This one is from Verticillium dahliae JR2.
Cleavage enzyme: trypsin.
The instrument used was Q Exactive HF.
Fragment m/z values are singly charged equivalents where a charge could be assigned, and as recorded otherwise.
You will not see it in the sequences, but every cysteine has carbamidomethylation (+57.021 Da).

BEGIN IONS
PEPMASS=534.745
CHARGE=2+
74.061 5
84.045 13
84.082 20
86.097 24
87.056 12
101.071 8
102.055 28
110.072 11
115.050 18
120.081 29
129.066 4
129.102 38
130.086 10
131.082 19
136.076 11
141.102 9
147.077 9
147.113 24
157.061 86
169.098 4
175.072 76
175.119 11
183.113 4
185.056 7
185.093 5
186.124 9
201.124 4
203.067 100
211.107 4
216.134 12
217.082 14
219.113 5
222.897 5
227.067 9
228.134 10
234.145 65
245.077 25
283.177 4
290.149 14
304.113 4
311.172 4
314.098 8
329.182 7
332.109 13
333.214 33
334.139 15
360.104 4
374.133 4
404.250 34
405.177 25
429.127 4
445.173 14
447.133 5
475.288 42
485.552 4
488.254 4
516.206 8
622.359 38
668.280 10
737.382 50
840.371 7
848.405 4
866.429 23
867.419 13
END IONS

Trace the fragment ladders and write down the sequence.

The precursor, m/z 534.745 with charge state 2+, has neutral mass 1067.475 Da.

y series, reading in from the C-terminus, initial value water plus a proton (19.018):
y1 147.113: +128.095 = K
y2 234.145: +87.032 = S
y3 333.214: +99.069 = V
y4 404.250: +71.036 = A
y5 475.288: +71.038 = A
y6 622.359: +147.071 = F
y7 737.382: +115.023 = D
y8 866.429: +129.047 = E
Step from the last y ion to MH+: 202.05 = tentatively D + S, order unknown

b series, read from the N-terminus, beginning at a proton (1.007):
b2 203.067: +202.060 = tentatively A + M, or D + S, order unknown
b3 332.109: +129.042 = E
b4 447.133: +115.024 = D

Result: [202.060]EDFAAVSK, incomplete where a mass is shown.

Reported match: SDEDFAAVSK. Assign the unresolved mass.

SD weighs 202.059, for the gap of 202.060.
Its calculated mass is 1067.477 Da, and the precursor gives 1067.475.

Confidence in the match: 99%
Labelled peaks: Imm-E-H2O at 84.045 | Imm-K-NH3 at 84.082 | Imm-E at 102.055 | Imm-F at 120.081 | y1-H2O at 129.102 | y1-NH3 at 130.086 | y1 at 147.113 | a2 at 175.072 | b2-H2O at 185.056 | b2 at 203.067 | y2-H2O at 216.134 | int. DE-CO at 217.082 | int. FA at 219.113 | int. DE-H2O at 227.067 | y2 at 234.145 | int. DE at 245.077 | int. FAA at 290.149 | a3 at 304.113 | b3-H2O at 314.098 | int. AAVS at 329.182 | b3 at 332.109 | y3 at 333.214 | int. DFA at 334.139 | int. DED at 360.104 | y4 at 404.250 | int. DFAA at 405.177 | b4-H2O at 429.127 | b4 at 447.133 | y5 at 475.288 | y6 at 622.359 | y7 at 737.382 | y8 at 866.429